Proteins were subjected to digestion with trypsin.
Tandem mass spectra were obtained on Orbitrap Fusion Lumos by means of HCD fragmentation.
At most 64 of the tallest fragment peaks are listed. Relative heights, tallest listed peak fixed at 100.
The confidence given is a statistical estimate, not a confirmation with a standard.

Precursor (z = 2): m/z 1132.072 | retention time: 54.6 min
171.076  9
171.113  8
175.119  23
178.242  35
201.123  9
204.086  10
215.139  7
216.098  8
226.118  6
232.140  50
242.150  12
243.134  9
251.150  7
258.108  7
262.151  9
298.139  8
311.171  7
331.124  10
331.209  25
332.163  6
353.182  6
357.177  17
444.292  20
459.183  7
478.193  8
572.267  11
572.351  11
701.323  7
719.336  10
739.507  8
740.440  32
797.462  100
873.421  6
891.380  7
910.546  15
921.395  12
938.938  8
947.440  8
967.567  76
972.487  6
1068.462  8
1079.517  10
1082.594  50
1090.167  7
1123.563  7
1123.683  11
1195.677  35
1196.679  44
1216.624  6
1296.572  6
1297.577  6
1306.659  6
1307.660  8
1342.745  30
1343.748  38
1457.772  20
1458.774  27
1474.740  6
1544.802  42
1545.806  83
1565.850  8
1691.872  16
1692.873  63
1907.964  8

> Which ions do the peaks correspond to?
171.113	b2
175.119	y1
216.098	SQ internal
226.118	GPA internal
232.140	y2
242.150	b3
331.124	DSQ internal
331.209	y3
357.177	b4
444.292	y4
478.193	DSQF internal
572.267	b6
572.351	y5
701.323	b7-H2O
719.336	b7
740.440	y7
797.462	y8
910.546	y9
921.395	b9
967.567	y10
1068.462	b10
1082.594	y11
1123.563	precursor-NH3++
1195.677	y12
1196.679	y12 M+1
1296.572	b12
1297.577	b12 M+1
1342.745	y13
1343.748	y13 M+1
1457.772	y14
1458.774	y14 M+1
1544.802	y15
1691.872	y16

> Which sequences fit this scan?
#1 LGADSQFSDFLDGLGPAQLVGR: high

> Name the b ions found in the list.
b2, b3, b4, b6, b7, b9, b10 and b12.

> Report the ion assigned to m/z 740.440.
The peak at m/z 740.440 is the ion y7, which here means the last 7 residues (PAQLVGR), charge 1+.

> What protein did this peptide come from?
Regulating synaptic membrane exocytosis protein 1 (RIMS1, Q86UR5), residues 1510 to 1531.

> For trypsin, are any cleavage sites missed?
No.